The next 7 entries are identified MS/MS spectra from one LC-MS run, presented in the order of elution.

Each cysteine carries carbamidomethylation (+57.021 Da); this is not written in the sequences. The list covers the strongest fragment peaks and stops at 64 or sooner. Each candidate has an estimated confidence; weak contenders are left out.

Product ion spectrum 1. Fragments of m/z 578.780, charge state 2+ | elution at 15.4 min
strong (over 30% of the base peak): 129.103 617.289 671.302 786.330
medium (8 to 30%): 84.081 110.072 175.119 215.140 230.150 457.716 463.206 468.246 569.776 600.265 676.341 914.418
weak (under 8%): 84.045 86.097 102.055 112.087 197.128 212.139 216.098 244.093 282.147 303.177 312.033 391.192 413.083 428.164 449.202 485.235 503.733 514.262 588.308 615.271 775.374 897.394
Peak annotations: 175.12 y1; 303.18 y2; 463.21 y3; 600.27 y4; 671.30 y5; 786.33 y6; 914.42 y7; 457.72 y7(2+); 514.26 y8(2+); 897.39 y7-NH3; 449.20 y7-NH3(2+); 468.25 b4-H2O; 676.34 b6-H2O; 102.06 a1; 215.14 a2; 569.78 prec-H2O(2+); 84.05 Imm-E-H2O; 84.08 Imm-K-NH3; 86.10 Imm-L/I; 110.07 Imm-H; 112.09 Imm-R-NH3
Best hit: ELKDAHCQR
Confidence in the match: 99%
Calculated monoisotopic mass: 1155.5455 Da; Matched intensity: 54%

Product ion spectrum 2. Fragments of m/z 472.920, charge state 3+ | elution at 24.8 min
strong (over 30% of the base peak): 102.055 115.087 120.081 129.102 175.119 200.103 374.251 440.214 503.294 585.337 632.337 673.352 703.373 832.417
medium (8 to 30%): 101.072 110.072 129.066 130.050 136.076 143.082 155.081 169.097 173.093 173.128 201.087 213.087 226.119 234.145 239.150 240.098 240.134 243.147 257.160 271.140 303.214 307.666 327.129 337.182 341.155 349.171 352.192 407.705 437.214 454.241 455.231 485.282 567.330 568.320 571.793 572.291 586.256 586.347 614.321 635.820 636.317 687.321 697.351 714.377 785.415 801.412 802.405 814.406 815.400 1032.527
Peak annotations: 175.12 y1; 303.21 y2; 374.25 y3; 503.29 y4; 632.34 y5; 703.37 y6; 352.19 y6(2+); 832.42 y7; 1032.53 y9; 257.16 b2; 585.34 b5; 714.38 b6; 785.42 b7; 485.28 y4-H2O; 243.15 y4-H2O(2+); 614.32 y5-H2O; 307.67 y5-H2O(2+); 814.41 y7-H2O; 407.71 y7-H2O(2+); 571.79 y10-H2O(2+); 572.29 y10-NH3(2+); 635.82 y11-H2O(2+); 636.32 y11-NH3(2+); 239.15 b2-H2O; 240.13 b2-NH3; 454.24 b4-H2O; 567.33 b5-H2O; 697.35 b6-NH3; 173.09 EA-CO internal; 201.09 EA internal; 101.07 Imm-Q; 102.06 Imm-E
Best hit: KQQSLEAEEAKR
Confidence in the match: 99%
Calculated monoisotopic mass: 1415.7369 Da; Matched intensity: 58%

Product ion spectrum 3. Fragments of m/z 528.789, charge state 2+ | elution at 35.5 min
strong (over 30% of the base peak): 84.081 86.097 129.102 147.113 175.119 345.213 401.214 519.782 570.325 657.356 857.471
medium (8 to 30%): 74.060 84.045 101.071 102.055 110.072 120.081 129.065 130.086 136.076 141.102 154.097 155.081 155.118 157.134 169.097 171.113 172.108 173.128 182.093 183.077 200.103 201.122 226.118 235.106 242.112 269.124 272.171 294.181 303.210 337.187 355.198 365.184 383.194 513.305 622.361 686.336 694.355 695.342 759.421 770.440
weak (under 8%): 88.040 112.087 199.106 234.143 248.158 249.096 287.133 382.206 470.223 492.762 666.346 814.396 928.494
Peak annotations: 147.11 y1; 248.16 y2; 345.21 y3; 513.31 y5; 570.33 y6; 657.36 y7; 770.44 y8; 857.47 y9; 200.10 b2; 287.13 b3; 129.10 y1-H2O; 130.09 y1-NH3; 182.09 b2-H2O; 183.08 b2-NH3; 269.12 b3-H2O; 382.21 b4-H2O; 383.19 b4-NH3; 470.22 b5-NH3; 694.36 b8-H2O; 695.34 b8-NH3; 101.07 a1; 172.11 a2; 519.78 prec-H2O(2+); 141.10 PA-CO internal; 155.08 GP internal; 169.10 PA internal; 171.11 PT-CO internal; 173.13 SI-CO internal; 199.11 PT internal; 201.12 SI internal; 226.12 GPA internal; 242.11 SGP internal; 355.20 ISGP internal; 74.06 Imm-T; 84.05 Imm-Q-NH3; 84.08 Imm-K-NH3; 86.10 Imm-L/I
Best hit: QASISGPAPTK
Confidence in the match: 99%
Calculated monoisotopic mass: 1055.5611 Da; Matched intensity: 72%

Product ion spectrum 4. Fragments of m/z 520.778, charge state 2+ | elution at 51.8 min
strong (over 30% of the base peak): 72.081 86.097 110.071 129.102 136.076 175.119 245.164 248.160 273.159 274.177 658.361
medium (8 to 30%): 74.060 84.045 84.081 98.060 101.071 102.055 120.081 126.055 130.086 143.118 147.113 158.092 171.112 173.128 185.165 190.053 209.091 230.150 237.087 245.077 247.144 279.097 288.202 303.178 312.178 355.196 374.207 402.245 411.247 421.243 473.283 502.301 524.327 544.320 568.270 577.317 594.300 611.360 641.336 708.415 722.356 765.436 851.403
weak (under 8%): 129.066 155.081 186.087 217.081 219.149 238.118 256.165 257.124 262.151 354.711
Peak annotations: 175.12 y1; 303.18 y2; 402.25 y3; 473.28 y4; 544.32 y5; 658.36 y6; 568.27 b6; 158.09 y1-NH3; 641.34 y6-NH3; 84.05 a1; 257.12 NAA internal; 72.08 Imm-V; 74.06 Imm-T; 101.07 Imm-Q
Best hit: (pyro)-QTAVNAAVQR
Confidence in the match: 99%
Calculated monoisotopic mass: 1039.5411 Da; Matched intensity: 29%

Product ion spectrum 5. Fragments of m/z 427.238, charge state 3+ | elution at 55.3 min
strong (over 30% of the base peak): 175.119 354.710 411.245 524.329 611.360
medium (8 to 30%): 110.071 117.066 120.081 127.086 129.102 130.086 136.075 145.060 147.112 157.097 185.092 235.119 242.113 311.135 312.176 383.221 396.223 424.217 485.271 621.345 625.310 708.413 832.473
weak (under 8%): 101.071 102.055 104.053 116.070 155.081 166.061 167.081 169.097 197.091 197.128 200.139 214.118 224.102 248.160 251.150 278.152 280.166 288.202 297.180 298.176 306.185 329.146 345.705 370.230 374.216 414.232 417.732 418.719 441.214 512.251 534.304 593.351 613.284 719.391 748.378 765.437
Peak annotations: 147.11 y1; 248.16 y2; 719.39 y7; 832.47 y8; 485.27 y9(2+); 214.12 b2; 129.10 y1-H2O; 130.09 y1-NH3; 116.07 y2-NH3(2+); 197.09 b2-NH3; 102.06 Imm-E; 110.07 Imm-H
Best hit: VNPHLEAGTLTK
Confidence in the match: 90%
Calculated monoisotopic mass: 1278.6932 Da; Matched intensity: 12%

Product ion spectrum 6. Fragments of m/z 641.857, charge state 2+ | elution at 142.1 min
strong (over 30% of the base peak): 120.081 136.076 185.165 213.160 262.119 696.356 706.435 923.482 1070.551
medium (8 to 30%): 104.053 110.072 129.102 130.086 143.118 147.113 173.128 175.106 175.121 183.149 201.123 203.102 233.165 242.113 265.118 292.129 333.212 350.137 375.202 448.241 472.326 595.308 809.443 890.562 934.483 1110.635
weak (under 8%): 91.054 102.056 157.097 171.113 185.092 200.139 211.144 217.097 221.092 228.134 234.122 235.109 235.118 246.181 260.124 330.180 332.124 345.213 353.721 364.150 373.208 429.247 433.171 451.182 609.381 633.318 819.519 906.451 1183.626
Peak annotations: 147.11 y1; 246.18 y2; 333.21 y3; 448.24 y4; 595.31 y5; 696.36 y6; 809.44 y7; 923.48 y8; 1070.55 y9; 1183.63 y10; 213.16 b2; 129.10 y1-H2O; 130.09 y1-NH3; 906.45 y8-NH3; 185.17 a2; 200.14 NI-CO internal; 228.13 NI internal; 234.12 FN-CO internal; 262.12 FN internal; 332.12 FDS-H2O internal; 350.14 FDS internal; 364.15 TFD internal; 375.20 LFN internal; 451.18 TFDS internal; 120.08 Imm-F
Best hit: VLFNITFDSVK
Confidence in the match: 99%
Calculated monoisotopic mass: 1281.6969 Da; Matched intensity: 57%

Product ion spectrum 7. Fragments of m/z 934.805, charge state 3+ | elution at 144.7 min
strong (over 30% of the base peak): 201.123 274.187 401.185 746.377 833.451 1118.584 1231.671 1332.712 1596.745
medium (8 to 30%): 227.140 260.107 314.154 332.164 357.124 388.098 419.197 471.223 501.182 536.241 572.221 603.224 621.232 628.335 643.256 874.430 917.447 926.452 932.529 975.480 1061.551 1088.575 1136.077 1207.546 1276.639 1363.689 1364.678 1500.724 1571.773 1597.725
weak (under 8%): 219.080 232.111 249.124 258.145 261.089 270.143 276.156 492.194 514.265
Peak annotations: 276.16 y2; 536.24 y4; 746.38 y6; 874.43 y8; 975.48 y9; 1088.58 y10; 1276.64 y12; 1363.69 y13; 1500.72 y14; 1571.77 y15; 1136.08 y23(2+); 201.12 b2; 332.16 b3; 419.20 b4; 258.15 y2-H2O; 260.11 y4-NH3(2+); 314.15 b3-H2O; 401.19 b4-H2O; 514.27 b5-H2O; 1596.75 b17-NH3; 219.08 MS internal; 261.09 ME internal
Best hit: SLMSISNAGSGLLAHSSTLTGAPIMEEK
Confidence in the match: 99%
Calculated monoisotopic mass: 2801.3939 Da; Matched intensity: 43%

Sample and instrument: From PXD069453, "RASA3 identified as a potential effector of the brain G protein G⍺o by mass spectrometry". Taxon: Mus musculus. Conditions of this sample: material: whole brain lysate immunoprecipitate; treatment: anti-Gαo IP, GTPγS; dose: 100 µM nucleotide; extract: gel plug in-gel tryptic digest. For digestion, trypsin was used. MS instrument: Q Exactive Plus.